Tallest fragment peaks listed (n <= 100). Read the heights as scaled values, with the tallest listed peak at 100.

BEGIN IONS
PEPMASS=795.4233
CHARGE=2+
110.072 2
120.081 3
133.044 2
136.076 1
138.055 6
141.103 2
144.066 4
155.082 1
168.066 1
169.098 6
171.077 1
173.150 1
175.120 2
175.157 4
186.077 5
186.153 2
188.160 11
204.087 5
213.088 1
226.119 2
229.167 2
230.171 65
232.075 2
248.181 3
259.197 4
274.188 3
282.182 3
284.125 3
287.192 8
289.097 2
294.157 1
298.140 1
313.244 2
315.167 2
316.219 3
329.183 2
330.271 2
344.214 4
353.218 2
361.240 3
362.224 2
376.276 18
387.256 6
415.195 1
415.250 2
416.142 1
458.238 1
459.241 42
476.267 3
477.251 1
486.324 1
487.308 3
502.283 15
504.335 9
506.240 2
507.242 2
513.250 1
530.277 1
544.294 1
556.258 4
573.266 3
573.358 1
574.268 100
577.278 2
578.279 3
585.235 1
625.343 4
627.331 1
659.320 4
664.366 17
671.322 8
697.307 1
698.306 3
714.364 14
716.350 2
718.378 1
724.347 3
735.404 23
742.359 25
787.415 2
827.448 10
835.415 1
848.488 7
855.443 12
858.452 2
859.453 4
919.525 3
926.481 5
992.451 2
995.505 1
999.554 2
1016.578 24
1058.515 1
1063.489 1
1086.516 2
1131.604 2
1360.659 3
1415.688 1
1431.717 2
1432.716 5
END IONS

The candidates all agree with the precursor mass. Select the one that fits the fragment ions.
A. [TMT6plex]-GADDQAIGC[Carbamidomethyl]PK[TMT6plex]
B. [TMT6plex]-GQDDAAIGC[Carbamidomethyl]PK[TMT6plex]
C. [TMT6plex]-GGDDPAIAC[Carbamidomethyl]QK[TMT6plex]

[TMT6plex]-GGDDPAIAC[Carbamidomethyl]QK[TMT6plex], candidate C. Matching the b and y ions to the spectrum gives 3 for A, 5 for B and 17 for C.

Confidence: 99%
Interpreted peaks:
133.044 → immonium C(cam)
141.103 → int. PA-CO
169.098 → int. PA
213.088 → int. DP
230.171 → cleaved tag
232.075 → int. AC[Carbamidomethyl]
259.197 → a1
282.182 → int. PAI
284.125 → int. DPA
287.192 → b1
289.097 → int. C[Carbamidomethyl]Q
316.219 → a2
344.214 → b2
353.218 → int. PAIA
376.276 → y1
459.241 → b3
486.324 → y2-H2O
487.308 → y2-NH3
504.335 → y2
513.250 → int. PAIAC[Carbamidomethyl]
556.258 → b4-H2O
574.268 → b4
664.366 → y3
671.322 → b5
714.364 → a6
718.378 → y4-NH3
724.347 → b6-H2O
735.404 → y4
742.359 → b6
827.448 → a7
848.488 → y5
855.443 → b7
919.525 → y6
926.481 → b8
999.554 → y7-NH3
1016.578 → y7
1058.515 → a9
1086.516 → b9
1131.604 → y8